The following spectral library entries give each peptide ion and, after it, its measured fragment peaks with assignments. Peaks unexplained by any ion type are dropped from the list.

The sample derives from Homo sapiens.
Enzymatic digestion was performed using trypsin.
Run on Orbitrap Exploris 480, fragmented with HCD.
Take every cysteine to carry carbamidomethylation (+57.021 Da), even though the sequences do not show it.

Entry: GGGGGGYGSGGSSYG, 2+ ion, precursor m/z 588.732
136.076 : 100 "imm(Y)" | 239.103 : 15 "y2" | 223.108 : 7 "int. SY-CO" | 488.190 : 6 "b7-H2O" | 920.354 : 5 "b13-H2O" | 478.205 : 4 "a7" | 251.104 : 4 "int. SY" | 632.241 : 3 "b9-H2O"
325.126 : 3 "b6-H2O" | 833.316 : 3 "b12-H2O" | 229.094 : 3 "b4" | 746.284 : 3 "b11-H2O" | 545.211 : 3 "b8-H2O" | 115.050 : 2 "b2" | 172.073 : 2 "b3" | 506.201 : 2 "b7"
286.115 : 2 "b5" | 689.262 : 2 "b10-H2O"
Confidence in the match: 99%